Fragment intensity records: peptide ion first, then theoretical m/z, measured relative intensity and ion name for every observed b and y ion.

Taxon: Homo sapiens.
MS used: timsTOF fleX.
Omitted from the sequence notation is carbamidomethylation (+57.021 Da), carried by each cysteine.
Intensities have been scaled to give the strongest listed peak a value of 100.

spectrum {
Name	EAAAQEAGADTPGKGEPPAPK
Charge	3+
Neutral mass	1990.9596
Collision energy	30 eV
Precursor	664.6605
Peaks
272.124/54 [b3];
343.161/48 [b4];
471.220/27 [b5];
489.274/72 [y10^2];
509.308/52 [y5];
539.798/100 [y11^2];
600.262/37 [b6];
638.351/37 [y6];
661.341/52 [y14^2];
671.299/19 [b7];
695.372/22 [y7];
696.859/50 [y15^2];
761.381/99 [y16^2];
825.410/59 [y17^2];
860.929/57 [y18^2];
896.447/77 [y19^2];
1015.433/42 [b11]
}

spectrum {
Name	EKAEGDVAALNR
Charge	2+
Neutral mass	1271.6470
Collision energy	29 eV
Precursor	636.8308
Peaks
329.182/71 [b3];
402.246/50 [y3];
458.225/42 [b4];
544.320/47 [y5];
630.273/74 [b6];
643.389/52 [y6];
729.341/56 [b7];
758.416/62 [y7];
815.437/74 [y8];
944.480/71 [y9];
1015.517/100 [y10]
}

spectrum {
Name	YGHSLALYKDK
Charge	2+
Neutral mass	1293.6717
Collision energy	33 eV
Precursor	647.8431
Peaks
358.151/75 [b3];
390.235/47 [y3];
445.183/43 [b4];
553.298/14 [y4];
558.267/100 [b5];
629.304/27 [b6];
666.382/19 [y5];
737.419/59 [y6];
742.388/32 [b7];
850.503/53 [y7];
905.452/28 [b8];
937.535/60 [y8];
1033.547/38 [b9];
1074.594/5 [y9];
1131.616/29 [y10];
1148.573/29 [b10]
}

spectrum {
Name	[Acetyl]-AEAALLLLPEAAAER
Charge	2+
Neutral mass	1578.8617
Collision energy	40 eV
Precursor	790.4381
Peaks
314.135/27 [b3];
375.199/15 [y3];
385.172/25 [b4];
498.256/61 [b5];
517.273/43 [y5];
611.340/40 [b6];
646.315/22 [y6];
724.424/23 [b7];
743.368/100 [y7];
837.508/15 [b8];
856.452/49 [y8];
969.536/35 [y9];
1082.620/54 [y10];
1195.704/8 [y11];
1266.742/11 [y12]
}

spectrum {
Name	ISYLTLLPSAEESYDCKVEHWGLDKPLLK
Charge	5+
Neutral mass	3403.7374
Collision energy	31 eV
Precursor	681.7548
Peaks
413.773/82 [y7^2];
470.334/78 [y4];
477.271/45 [b4];
578.318/30 [b5];
598.429/100 [y5];
691.403/64 [b6];
804.487/72 [b7];
919.485/47 [y15^2];
1001.017/84 [y16^2];
1109.054/64 [y18^2];
1173.575/86 [y19^2];
1209.094/27 [y20^2]
}

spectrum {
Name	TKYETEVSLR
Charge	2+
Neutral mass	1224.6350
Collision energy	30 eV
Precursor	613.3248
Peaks
230.150/16 [b2];
375.235/8 [y3];
393.213/3 [b3];
474.303/7 [y4];
522.256/21 [b4];
603.346/6 [y5];
623.304/6 [b5];
704.394/23 [y6];
752.346/10 [b6];
833.436/43 [y7];
851.415/5 [b7];
938.447/7 [b8];
996.500/100 [y8];
1051.531/3 [b9];
1124.595/4 [y9]
}

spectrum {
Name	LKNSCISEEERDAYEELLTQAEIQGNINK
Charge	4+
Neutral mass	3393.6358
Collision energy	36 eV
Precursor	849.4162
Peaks
261.156/73 [y2];
356.229/28 [b3];
374.240/52 [y3];
393.727/70 [y7^2];
458.248/87 [y8^2];
488.283/59 [y4];
545.304/58 [y5];
557.796/62 [y10^2];
608.320/47 [y11^2];
664.862/56 [y12^2];
673.363/81 [y6];
731.336/19 [b12^2];
766.854/52 [b13^2];
786.447/73 [y7];
848.386/56 [b14^2];
850.447/100 [y15^2];
912.907/57 [b15^2];
915.489/100 [y8];
977.428/46 [b16^2];
986.527/37 [y9];
1033.970/71 [b17^2];
1090.512/46 [b18^2];
1114.585/34 [y10];
1141.036/60 [b19^2];
1205.066/35 [b20^2];
1215.633/40 [y11];
1240.584/34 [b21^2];
1296.625/33 [y22^2];
1305.105/38 [b22^2];
1361.647/42 [b23^2]
}

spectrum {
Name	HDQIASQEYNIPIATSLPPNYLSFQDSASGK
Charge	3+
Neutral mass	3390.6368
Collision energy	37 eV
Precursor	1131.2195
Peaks
650.302/68 [b11^2];
652.305/35 [b6];
755.862/54 [y14^2];
855.920/80 [y16^2];
884.929/100 [b16^2];
909.406/56 [b8];
941.471/89 [b17^2];
941.963/70 [y18^2];
1299.596/11 [b11];
1510.717/48 [y14]
}

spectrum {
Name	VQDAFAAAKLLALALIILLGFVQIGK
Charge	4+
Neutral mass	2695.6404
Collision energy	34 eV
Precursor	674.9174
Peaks
317.218/58 [y3];
343.161/39 [b3];
414.198/43 [b4];
445.277/28 [y4];
487.805/11 [y9^2];
508.282/61 [b10^2];
544.345/51 [y5];
544.347/81 [y10^2];
561.267/37 [b5];
600.343/54 [b12^2];
632.304/69 [b6];
656.885/62 [b13^2];
691.414/46 [y6];
692.403/59 [b14^2];
703.341/39 [b7];
748.435/59 [y7];
748.945/100 [b15^2];
774.378/58 [b8];
805.487/39 [b16^2];
861.519/60 [y8];
974.603/37 [y9];
1015.557/18 [b10];
1087.687/35 [y10];
1128.641/57 [b11];
1312.762/29 [b13];
1383.799/46 [b14]
}